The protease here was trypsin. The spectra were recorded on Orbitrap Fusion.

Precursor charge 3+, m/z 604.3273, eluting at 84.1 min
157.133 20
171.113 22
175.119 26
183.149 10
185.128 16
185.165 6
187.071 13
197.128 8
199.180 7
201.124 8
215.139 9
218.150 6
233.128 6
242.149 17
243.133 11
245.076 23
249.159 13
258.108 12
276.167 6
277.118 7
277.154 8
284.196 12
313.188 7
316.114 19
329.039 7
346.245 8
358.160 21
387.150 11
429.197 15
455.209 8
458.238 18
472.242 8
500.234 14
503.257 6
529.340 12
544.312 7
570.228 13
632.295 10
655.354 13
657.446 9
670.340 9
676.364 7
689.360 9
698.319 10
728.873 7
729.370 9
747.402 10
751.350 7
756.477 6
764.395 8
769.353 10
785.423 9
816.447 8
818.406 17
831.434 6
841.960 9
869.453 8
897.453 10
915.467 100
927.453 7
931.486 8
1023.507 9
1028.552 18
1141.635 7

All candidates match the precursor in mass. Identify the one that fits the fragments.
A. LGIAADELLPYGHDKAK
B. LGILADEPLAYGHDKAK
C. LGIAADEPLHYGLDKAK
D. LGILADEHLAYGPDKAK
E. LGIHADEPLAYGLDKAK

A.

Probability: 99%
Annotation:
171.113	b2
201.124	y2-NH3
218.150	y2
242.149	int. GIA
258.108	int. AAD
284.196	b3
313.188	int. GIAA
316.114	int. ADE
346.245	y3
358.160	int. DEL
387.150	int. AADE
429.197	int. ADEL
458.238	y8^2
570.228	int. PYGHD
655.354	y6
670.340	b7
728.873	y13^2
729.370	y13^2 isotope
764.395	y14^2
897.453	y8-H2O
915.467	y8
1028.552	y9
1141.635	y10